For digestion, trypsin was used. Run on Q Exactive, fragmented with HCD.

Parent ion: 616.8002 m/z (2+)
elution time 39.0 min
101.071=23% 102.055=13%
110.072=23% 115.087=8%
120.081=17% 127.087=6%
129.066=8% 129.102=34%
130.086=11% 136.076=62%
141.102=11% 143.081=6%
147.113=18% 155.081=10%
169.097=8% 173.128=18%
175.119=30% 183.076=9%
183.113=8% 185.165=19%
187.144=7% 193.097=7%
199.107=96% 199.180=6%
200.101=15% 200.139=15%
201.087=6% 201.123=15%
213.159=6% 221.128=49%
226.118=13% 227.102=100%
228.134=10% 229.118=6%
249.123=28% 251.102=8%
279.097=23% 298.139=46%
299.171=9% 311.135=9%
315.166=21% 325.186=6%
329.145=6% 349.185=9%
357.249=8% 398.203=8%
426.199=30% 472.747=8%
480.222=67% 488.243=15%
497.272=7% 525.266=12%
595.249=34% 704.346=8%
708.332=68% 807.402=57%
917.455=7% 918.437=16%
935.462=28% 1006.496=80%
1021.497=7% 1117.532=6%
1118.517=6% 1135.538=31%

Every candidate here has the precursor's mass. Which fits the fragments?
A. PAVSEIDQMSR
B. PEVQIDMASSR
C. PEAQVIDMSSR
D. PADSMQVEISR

Candidate C. Matched b and y ions: 3 for A, 5 for B, 13 for C and 3 for D.

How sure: 99%
Fragment matches: Q immonium 101.071, E immonium 102.055, y1 175.119, int EA-18 183.076, int VI-28 185.165, a2 199.107, int AQ 200.101, int QV-28 200.139, int EA 201.087, int ID-28 201.123, int VI 213.159, b2 227.102, int QV 228.134, int ID 229.118, b3 298.139, int AQV 299.171, int EAQ-18 311.135, int EAQ 329.145, y3 349.185, a4 398.203, b4 426.199, y4 480.222, a5 497.272, b5 525.266, y5 595.249, y6 708.332, y7 807.402, y8-18 917.455, y8-17 918.437, y8 935.462, y9 1006.496, y10-18 1117.532, y10-17 1118.517, y10 1135.538